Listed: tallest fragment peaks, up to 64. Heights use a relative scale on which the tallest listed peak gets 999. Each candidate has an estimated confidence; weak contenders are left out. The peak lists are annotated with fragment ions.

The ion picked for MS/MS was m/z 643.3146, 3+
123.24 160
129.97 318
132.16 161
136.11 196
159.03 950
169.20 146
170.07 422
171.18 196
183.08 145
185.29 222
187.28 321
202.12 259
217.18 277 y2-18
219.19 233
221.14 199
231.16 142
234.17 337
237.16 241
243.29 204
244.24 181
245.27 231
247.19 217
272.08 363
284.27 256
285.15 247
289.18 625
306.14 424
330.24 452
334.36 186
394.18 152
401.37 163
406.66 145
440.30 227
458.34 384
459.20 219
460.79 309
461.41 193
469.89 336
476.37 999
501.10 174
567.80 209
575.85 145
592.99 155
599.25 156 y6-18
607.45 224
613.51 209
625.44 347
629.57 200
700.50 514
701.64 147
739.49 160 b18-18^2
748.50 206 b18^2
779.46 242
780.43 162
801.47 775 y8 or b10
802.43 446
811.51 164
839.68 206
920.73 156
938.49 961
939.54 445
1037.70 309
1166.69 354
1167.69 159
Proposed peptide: AAAAAAAATMALAAPSSPTPES (confidence 0.35)
Measured neutral mass: 1926.922 Da

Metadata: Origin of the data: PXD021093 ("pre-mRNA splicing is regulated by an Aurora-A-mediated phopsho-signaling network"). Sample species: Homo sapiens. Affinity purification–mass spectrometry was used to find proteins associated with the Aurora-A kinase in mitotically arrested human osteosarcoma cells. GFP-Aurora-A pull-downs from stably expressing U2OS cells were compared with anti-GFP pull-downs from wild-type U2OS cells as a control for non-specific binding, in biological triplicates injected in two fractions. The sample: strain: U2OS; material: whole cell extract; treatment: paclitaxel (mitotic arrest); dose: 1 µg/ml; time: 18 h; extract: anti-GFP affinity purification, on-bead digest. Digestion of the proteins employed trypsin. Spectra from Orbitrap Fusion. The fragment scans are low resolution (about ±0.5 m/z).